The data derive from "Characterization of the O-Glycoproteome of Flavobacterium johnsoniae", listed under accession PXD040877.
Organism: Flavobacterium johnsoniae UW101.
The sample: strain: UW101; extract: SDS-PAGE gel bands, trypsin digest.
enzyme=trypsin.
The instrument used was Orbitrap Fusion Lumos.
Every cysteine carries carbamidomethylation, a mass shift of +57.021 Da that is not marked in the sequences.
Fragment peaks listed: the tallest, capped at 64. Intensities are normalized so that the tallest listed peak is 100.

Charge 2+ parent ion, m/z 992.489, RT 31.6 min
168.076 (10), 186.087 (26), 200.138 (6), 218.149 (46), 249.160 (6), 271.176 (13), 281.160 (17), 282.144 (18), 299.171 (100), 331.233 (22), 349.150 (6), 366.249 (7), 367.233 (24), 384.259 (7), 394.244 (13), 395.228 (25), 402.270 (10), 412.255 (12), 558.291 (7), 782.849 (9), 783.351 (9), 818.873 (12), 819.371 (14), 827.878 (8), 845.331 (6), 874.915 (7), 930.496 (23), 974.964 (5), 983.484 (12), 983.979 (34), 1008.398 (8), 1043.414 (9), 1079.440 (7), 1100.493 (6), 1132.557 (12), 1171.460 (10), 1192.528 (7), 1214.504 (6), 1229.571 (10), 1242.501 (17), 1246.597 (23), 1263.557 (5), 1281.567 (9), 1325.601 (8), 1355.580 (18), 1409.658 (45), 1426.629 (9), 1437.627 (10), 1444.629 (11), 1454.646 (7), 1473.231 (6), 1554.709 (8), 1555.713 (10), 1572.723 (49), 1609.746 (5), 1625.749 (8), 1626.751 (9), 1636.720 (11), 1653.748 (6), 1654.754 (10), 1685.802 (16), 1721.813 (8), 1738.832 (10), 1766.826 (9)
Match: QGLIYYNSDRDEQALAK - 99%
Calculated mass: 1982.9698 Da; Explained intensity: 75%; Protein: Tetratricopeptide TPR_2 repeat protein (Fjoh_2246, A5FHQ3); Location: 654-670; Protein's organism: Flavobacterium johnsoniae; Order not fixed by the main ion series: Q1-G2, S8-D9, R10-D11, A16-K17
Fragment ions:
168.076,b2-H2O
186.087,b2
200.138,y2-H2O
218.149,y2
271.176,a3
281.160,b3-H2O
282.144,b3-NH3
299.171,b3
331.233,y3
384.259,y4-H2O
394.244,b4-H2O
395.228,b4-NH3
402.270,y4
412.255,b4
558.291,b5-NH3
782.849,b13-H2O^2
783.351,b13-NH3^2
874.915,b15-H2O^2
930.496,y8
983.484,precursor-H2O^2
983.979,precursor-NH3^2
1132.557,y10
1229.571,y11-NH3
1246.597,y11
1325.601,b11
1409.658,y12
1437.627,b12-NH3
1454.646,b12
1554.709,y13-H2O
1555.713,y13-H2O isotope
1572.723,y13
1625.749,a14
1626.751,a14 isotope
1636.720,b14-NH3
1653.748,b14
1654.754,b14 isotope
1685.802,y14
1738.832,a15
1766.826,b15